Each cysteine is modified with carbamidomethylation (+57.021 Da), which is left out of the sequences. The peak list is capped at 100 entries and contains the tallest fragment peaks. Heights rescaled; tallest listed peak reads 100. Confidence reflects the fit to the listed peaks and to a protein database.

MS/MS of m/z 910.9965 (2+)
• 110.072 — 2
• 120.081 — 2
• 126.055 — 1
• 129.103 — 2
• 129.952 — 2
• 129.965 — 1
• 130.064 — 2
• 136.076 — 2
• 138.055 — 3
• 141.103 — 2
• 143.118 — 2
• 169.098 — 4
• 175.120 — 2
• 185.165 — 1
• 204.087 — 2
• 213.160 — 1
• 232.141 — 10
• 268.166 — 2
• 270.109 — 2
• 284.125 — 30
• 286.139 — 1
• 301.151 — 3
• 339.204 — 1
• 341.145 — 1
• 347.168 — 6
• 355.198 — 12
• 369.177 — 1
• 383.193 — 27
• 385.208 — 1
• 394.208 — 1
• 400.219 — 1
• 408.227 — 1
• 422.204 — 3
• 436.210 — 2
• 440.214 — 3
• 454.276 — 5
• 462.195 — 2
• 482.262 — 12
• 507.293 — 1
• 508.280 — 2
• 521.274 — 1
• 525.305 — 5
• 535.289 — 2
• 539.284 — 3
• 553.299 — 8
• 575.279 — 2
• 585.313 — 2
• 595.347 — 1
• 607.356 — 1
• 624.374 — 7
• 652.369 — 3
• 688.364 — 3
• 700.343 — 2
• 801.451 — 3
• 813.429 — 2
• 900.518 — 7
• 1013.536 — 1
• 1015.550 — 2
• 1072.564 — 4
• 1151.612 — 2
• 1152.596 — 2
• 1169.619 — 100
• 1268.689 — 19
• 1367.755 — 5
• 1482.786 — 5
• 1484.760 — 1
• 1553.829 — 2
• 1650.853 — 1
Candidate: GLPADVVPGDVLLLDDGR, 0.99
PTMs: none
Molecular formula: C80H133N21O27
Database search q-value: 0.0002
What each peak is: 141.103 int. PA-CO; 143.118 a_2; 169.098 int. PA; 175.120 y_1; 185.165 int. VL-CO; 213.160 int. VL; 232.141 y_2; 268.166 b_3; 270.109 int. PGD; 284.125 int. PAD; 286.139 int. ADV; 339.204 b_4; 347.168 y_3; 369.177 int. VPGD; 383.193 int. PADV; 385.208 int. ADVV; 462.195 y_4; 482.262 int. PADVV; 508.280 y_9^2+; 525.305 a_6; 535.289 b_6-H2O; 553.299 b_6; 575.279 y_5; 585.313 y_11^2+; 595.347 int. PGDVLL; 624.374 a_7; 652.369 b_7; 688.364 y_6; 801.451 y_7; 900.518 y_8; 1015.550 y_9; 1072.564 y_10; 1151.612 y_11-H2O; 1152.596 y_11-NH3; 1169.619 y_11; 1268.689 y_12; 1367.755 y_13; 1482.786 y_14; 1553.829 y_15

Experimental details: Digested with trypsin. Recorded with HCD fragmentation (instrument: Orbitrap Fusion Lumos).